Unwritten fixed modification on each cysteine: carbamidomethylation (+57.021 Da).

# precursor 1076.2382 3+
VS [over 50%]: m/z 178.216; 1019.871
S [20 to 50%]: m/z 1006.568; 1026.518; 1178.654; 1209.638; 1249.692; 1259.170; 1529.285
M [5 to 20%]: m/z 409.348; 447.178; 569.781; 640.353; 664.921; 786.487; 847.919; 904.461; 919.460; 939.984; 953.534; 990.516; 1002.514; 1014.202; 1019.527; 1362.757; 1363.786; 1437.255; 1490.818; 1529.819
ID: VAPSGGK(gg)VTVLTHCNTGALATAGYGTALGVIR (confidence 0.60); something unlisted (confidence 0.40)
Precursor neutral mass: 3225.693 Da
Ion assignments: y8 = 786.487, y10 = 1006.568, y12 = 1178.654, y13 = 1249.692, y14 = 1362.757, y16 = 1490.818

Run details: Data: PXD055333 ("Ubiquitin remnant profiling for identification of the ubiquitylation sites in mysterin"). Species: Homo sapiens. Recorded for this sample: strain: HEK293T; material: cells; genotype: mysterin RING finger mutant (H4014N) overexpression; extract: K-ε-GG ubiquitin remnant peptide enrichment. Proteolytic enzyme: trypsin. Instrument used: Orbitrap Fusion Lumos. Fragmentation used: HCD.